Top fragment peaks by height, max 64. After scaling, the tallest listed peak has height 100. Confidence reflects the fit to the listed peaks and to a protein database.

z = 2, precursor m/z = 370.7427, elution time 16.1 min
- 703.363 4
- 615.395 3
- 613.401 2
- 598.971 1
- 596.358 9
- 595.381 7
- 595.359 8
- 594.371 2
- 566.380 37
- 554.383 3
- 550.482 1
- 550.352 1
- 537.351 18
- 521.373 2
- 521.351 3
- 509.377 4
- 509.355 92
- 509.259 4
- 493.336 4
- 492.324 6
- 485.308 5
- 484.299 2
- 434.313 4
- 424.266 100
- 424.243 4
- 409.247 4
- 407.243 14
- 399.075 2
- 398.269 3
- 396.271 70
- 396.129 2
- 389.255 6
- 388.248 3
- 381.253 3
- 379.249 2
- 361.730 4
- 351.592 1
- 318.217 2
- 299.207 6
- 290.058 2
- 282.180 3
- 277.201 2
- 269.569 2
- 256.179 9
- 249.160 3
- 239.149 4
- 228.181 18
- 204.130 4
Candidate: RVPALGK, 0.98
Mods: none
Error: +0.5 ppm
Intensity explained: 76%
Bonds covered: 4 of 6
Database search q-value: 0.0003
Matched peaks: 424.27 = b4; 509.36 = a5; 396.27 = a4; 566.38 = a6; 228.18 = a2; 537.35 = b5; 407.24 = b4-NH3; 256.18 = b2; 299.21 = y3-H2O; 485.31 = y5; 239.15 = b2-NH3; 282.18 = int(PAL); 594.37 = b6

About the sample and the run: Sample organism: Caulobacter vibrioides NA1000. Proteolysis was carried out with trypsin. Instrument of acquisition: timsTOF Pro.